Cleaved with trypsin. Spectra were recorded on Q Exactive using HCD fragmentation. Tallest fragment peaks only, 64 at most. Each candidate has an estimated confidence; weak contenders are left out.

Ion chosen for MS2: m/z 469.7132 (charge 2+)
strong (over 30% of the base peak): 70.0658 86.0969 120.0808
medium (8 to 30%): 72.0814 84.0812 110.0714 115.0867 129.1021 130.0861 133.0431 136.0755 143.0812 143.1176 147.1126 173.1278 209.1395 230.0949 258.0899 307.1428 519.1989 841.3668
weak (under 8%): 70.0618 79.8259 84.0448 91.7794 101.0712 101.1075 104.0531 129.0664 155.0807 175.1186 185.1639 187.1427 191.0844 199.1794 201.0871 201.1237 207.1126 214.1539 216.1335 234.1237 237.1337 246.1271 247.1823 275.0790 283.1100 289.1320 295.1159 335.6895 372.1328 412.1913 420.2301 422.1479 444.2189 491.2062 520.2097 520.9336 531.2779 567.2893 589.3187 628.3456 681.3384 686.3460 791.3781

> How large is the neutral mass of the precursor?
Take the m/z, subtract 1.00728, multiply what remains by 2, and you get 937.412 Da.

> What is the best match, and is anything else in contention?
PC[+57.0215]NFIC[+57.0215]K - confident, 99%

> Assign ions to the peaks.
imm P at 70.07, imm K-NH3 at 84.08, imm L/I at 86.10, imm K at 101.11, imm F at 120.08, y1-H2O at 129.10, y1-NH3 at 130.09, imm C(cam) at 133.04, y1 at 147.11, a2 at 230.09, b2 at 258.09, internal C[+57.0215]N at 275.08, y2-H2O at 289.13, y2 at 307.14, b3 at 372.13, y3 at 420.23, internal C[+57.0215]NF at 422.15, a4 at 491.21, b4 at 519.20, y4 at 567.29, y5 at 681.34, y6 at 841.37